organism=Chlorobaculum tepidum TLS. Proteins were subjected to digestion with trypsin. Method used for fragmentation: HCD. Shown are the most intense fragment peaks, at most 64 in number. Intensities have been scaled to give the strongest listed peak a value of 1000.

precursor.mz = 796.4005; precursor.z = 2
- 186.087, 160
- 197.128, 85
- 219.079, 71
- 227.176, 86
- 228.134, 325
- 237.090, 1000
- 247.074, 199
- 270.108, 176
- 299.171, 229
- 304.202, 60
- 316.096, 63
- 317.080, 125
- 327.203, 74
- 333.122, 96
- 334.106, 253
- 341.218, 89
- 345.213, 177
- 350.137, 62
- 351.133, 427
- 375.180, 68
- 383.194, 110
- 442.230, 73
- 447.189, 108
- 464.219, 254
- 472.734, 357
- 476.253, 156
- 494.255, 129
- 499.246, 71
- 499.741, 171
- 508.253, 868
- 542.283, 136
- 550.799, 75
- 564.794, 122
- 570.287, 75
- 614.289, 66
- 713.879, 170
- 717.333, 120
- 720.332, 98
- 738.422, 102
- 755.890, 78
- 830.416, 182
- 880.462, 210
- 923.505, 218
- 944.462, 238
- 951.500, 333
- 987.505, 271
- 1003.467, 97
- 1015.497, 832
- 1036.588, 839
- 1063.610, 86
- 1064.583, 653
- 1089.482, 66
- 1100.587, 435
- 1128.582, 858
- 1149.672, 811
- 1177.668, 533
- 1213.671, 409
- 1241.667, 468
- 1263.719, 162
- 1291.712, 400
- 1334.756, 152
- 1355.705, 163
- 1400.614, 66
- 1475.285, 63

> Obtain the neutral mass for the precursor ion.
Applying (m/z − 1.00728) × 2 yields 1590.786 Da.

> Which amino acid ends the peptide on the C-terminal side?
Methionine [M].

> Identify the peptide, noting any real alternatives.
AM(+15.99)RPSGTLNAIINAM(+15.99), 99%

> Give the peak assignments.
- 237.090: y2
- 508.253: b10^2+
- 1128.582: b11
- 1015.497: b10
- 1064.583: b11-64
- 1177.668: b12-64
- 1241.667: b12
- 1100.587: a11
- 351.133: y3
- 1213.671: a12
- 1291.712: b13-64
- 472.734: b9^2+
- 951.500: b10-64
- 228.134: LN internal
- 987.505: a10
- 464.219: y4
- 334.106: y3-17
- 944.462: b9
- 299.171: LNA internal
- 880.462: b9-64
- 830.416: b8
- 499.741: b10-17^2+
- 713.879: b14^2+
- 1355.705: b13
- 186.087: NA internal
- 564.794: b11^2+
- 717.333: b7
- 447.189: y4-17
- 333.122: y3-18
- 341.218: IIN internal
- 227.176: II internal
- 570.287: PSGTLN internal
- 499.246: b10-18^2+
- 219.079: b2
- 375.180: b3

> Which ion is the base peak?
Ion: y2. m/z: 237.090. Corresponds to the last 2 residues (AM), charge 1+.

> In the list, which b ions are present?
b2, b3, b7, b8, b9, b10, b11, b12, b13 and b14.

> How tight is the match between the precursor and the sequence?
Calculated m/z 796.4002 implies an error of +0.4 ppm.

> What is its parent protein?
Isocitrate dehydrogenase [NADP] (icd, Q8KFH5), residues 727 to 741.